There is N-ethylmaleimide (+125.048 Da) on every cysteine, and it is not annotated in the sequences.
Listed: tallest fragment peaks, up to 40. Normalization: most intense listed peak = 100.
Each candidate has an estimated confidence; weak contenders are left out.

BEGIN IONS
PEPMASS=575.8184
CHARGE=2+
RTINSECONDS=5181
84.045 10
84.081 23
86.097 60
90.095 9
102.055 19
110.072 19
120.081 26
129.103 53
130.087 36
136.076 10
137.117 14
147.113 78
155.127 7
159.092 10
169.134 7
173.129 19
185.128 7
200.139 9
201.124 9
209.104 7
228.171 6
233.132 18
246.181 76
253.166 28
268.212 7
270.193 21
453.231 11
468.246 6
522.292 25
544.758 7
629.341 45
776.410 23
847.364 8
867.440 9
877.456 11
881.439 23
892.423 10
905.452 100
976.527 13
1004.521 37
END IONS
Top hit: LRPFDFEVK
Confidence in the match: almost certain
Other contenders: none in contention
Elemental formula: C55H83N13O14 | Error: +3.5 ppm | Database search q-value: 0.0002 | From protein: Sphingosine-1-phosphate lyase (Sply, Q9V7Y2) | Protein's organism: Drosophila melanogaster | Stretches of unproven order: L1-R2, P3-D5
Peak assignments: 84.045: imm E-H2O, 84.081: imm K-NH3, 86.097: imm L/I, 102.055: imm E, 120.081: imm F, 129.103: y1-H2O, 130.087: y1-NH3, 147.113: y1, 228.171: y2-H2O, 246.181: y2, 253.166: b2-NH3, 270.193: b2, 453.231: b7++, 522.292: y4, 629.341: b5, 776.410: b6, 877.456: a7, 881.439: y7, 905.452: b7, 976.527: a8, 1004.521: b8

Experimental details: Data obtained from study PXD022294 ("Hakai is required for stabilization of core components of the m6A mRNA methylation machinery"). The sample was obtained from Drosophila melanogaster. Recorded for this sample: strain: S2R+; material: cells; silac mix: Hakai knockdown (heavy) vs lacZ control knockdown (light), forward. Digestion was done with trypsin. Instrument: Q Exactive Plus, HCD.